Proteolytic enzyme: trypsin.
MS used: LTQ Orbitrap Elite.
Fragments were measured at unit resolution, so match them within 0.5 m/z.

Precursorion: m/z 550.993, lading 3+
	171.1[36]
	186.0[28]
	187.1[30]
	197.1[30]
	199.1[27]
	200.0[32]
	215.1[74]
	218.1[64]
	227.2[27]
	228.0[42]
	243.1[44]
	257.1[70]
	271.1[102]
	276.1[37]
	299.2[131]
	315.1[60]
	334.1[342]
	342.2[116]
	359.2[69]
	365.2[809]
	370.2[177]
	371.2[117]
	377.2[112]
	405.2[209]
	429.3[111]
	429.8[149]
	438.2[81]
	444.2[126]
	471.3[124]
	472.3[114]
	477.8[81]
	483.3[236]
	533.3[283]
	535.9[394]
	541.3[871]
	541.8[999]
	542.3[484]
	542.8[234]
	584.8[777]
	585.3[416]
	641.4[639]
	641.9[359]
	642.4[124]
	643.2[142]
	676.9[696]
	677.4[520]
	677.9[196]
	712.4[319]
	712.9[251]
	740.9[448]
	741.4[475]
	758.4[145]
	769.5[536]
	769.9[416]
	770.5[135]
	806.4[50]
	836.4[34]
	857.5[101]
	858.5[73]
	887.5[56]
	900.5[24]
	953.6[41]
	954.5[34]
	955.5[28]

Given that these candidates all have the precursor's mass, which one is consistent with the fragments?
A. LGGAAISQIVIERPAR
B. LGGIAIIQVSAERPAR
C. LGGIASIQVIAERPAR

The peptide is LGGAAISQIVIERPAR (A).

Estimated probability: 99%
Fragment ions: 171.1 [b2]; 200.0 [a3]; 271.1 [a4]; 299.2 [b4]; 342.2 [a5]; 370.2 [b5]; 477.8 [y8++]; 483.3 [b6]; 541.8 [y9++]; 584.8 [y10++]; 641.4 [y11++]; 676.9 [y12++]; 712.4 [y13++]; 740.9 [y14++]; 741.4 [y6]; 769.5 [y15++]; 953.6 [y8]